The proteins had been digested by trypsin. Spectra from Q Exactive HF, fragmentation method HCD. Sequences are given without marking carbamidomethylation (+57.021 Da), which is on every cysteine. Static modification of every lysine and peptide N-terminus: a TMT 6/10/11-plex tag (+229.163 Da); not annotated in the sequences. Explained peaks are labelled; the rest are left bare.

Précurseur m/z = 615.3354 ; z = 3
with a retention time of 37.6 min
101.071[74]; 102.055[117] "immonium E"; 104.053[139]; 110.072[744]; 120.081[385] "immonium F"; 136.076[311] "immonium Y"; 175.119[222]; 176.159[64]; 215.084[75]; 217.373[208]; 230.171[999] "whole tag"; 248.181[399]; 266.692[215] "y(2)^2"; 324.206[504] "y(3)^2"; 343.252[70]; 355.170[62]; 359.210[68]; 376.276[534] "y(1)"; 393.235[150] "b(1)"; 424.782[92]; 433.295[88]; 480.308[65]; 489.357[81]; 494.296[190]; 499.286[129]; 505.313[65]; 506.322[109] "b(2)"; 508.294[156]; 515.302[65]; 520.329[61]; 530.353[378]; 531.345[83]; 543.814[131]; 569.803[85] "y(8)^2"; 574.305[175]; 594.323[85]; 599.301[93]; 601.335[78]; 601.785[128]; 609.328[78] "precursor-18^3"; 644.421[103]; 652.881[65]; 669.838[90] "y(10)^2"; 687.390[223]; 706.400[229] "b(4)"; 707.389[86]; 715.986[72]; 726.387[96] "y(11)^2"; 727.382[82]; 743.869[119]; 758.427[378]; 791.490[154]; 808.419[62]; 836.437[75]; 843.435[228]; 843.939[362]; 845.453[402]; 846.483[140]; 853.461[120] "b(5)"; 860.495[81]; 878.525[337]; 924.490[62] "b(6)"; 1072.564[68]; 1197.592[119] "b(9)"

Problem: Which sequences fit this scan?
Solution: YLAEFATGN[Deamidated]DRK
Match probability: 98%

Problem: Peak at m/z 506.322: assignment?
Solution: The ion at m/z 506.322 is b(2), corresponding to the first 2 residues (YL), charge 1+.